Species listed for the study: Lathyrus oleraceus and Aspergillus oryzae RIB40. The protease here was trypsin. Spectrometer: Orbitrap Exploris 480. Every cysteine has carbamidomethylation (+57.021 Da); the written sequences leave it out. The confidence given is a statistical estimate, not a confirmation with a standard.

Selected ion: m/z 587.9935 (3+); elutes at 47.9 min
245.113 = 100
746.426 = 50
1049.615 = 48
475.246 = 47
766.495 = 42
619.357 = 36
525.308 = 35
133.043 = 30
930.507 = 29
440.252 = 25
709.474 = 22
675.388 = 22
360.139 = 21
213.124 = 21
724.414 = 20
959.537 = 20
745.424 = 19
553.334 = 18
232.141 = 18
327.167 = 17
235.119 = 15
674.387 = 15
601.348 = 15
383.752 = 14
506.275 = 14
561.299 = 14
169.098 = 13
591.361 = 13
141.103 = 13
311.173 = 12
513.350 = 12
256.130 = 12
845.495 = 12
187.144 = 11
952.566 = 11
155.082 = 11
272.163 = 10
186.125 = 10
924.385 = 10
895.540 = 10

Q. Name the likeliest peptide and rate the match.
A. PASAILCPGEGPVLRPK
Probability: 0.99

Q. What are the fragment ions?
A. [(1049.615, "y10"), (766.495, "y7"), (525.308, "y10++"), (133.043, "immonium C(cam)"), (440.252, "b5"), (709.474, "y6"), (553.334, "b6"), (327.167, "b4"), (383.752, "y7++"), (169.098, "b2"), (141.103, "a2"), (513.350, "y4"), (256.130, "b3"), (952.566, "y9"), (272.163, "SAI internal"), (895.540, "y8")]

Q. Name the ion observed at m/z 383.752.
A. The peak at m/z 383.752 is the ion y7++, which here means the last 7 residues (GPVLRPK), charge 2+.